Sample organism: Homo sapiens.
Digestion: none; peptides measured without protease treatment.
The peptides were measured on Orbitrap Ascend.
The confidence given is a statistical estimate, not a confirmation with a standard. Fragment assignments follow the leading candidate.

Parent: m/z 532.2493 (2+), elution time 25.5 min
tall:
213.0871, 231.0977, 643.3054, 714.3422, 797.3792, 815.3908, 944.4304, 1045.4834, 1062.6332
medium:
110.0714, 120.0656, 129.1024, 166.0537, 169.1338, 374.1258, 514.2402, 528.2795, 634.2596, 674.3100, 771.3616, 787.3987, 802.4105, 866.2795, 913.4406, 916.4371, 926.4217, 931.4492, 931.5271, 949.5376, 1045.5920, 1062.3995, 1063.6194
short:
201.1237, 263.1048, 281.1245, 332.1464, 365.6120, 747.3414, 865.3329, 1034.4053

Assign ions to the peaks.
120.0656 y1 +T; 528.2795 b4; 643.3054 b5 +D; 714.3422 b6 +A; 815.3908 b7 +T; 944.4304 b8 +E; 231.0977 y2-H2O; 332.1464 y3-H2O; 797.3792 b7-H2O; 926.4217 b8-H2O; 787.3987 a7; 916.4371 a8

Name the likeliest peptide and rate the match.
RELEDATET (confident)

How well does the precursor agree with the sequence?
The theoretical value, m/z 532.2487, yields a relative error of +1.0 ppm.

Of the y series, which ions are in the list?
y1.